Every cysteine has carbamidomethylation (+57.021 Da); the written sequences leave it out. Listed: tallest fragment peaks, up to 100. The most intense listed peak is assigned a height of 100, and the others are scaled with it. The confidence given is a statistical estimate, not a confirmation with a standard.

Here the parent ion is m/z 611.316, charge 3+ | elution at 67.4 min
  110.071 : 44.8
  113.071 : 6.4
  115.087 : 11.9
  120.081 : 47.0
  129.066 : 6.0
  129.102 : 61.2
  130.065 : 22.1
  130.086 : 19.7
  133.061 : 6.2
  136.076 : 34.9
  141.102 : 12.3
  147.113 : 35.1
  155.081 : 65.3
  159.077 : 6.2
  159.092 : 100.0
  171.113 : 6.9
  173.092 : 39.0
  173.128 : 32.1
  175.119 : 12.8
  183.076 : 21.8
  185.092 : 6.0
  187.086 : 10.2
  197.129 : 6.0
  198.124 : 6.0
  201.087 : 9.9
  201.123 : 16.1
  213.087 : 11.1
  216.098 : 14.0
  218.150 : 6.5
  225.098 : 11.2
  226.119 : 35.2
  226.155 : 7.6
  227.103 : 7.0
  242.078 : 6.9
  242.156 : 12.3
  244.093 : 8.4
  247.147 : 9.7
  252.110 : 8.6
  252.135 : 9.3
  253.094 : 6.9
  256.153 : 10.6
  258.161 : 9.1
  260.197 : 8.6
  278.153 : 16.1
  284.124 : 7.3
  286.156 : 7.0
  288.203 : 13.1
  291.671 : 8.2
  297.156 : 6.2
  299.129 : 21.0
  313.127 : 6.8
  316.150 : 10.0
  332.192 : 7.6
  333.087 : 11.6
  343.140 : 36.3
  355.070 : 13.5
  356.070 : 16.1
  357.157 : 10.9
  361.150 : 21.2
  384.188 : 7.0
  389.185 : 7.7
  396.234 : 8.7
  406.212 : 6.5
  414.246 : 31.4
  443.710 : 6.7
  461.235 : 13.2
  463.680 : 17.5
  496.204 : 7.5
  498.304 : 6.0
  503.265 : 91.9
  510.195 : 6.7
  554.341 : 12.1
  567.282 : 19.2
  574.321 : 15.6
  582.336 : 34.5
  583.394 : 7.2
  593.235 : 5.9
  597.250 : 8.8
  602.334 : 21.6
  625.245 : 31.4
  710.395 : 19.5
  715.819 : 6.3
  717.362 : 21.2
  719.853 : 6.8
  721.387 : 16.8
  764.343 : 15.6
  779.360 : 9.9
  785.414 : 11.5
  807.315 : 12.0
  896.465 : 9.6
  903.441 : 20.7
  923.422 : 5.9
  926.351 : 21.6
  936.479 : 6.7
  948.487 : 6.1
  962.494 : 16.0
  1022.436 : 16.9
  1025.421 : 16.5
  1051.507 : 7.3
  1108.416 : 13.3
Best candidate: RGLSPAQADSQFLENAK (0.99)
Modifications: none
Calculated monoisotopic mass: 1830.9224 Da
Backbone bonds with an ion: 12 of 16
Source protein: Protein 4.1 (EPB41L2, A0A3Q1LWK1)
Location: 371-387
Measured neutral mass: 1830.926 Da
Termini: one end was not made by the enzyme
What each peak is: y1-18 = 129.102, immonium F = 120.081, y1 = 147.113, b6 = 582.336, b4 = 414.246, y1-17 = 130.086, b7 = 710.395, y6 = 721.387, y2-17 = 201.123, y5 = 574.321, y4 = 461.235, a6 = 554.341, b5^2 = 256.153, b5-18^2 = 247.147, b9 = 896.465, b4-18 = 396.234, b6^2 = 291.671, y3 = 332.192, y9 = 1051.507, y8 = 936.479, y2 = 218.150

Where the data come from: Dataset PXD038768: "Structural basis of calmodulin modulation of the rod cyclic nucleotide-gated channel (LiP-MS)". The sample was taken from Bos taurus. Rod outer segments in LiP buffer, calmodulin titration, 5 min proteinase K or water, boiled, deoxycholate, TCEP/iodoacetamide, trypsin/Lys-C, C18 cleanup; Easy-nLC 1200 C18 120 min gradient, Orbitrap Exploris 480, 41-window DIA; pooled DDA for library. The peptides come from proteins digested with trypsin. Acquired on Orbitrap Exploris 480 with HCD.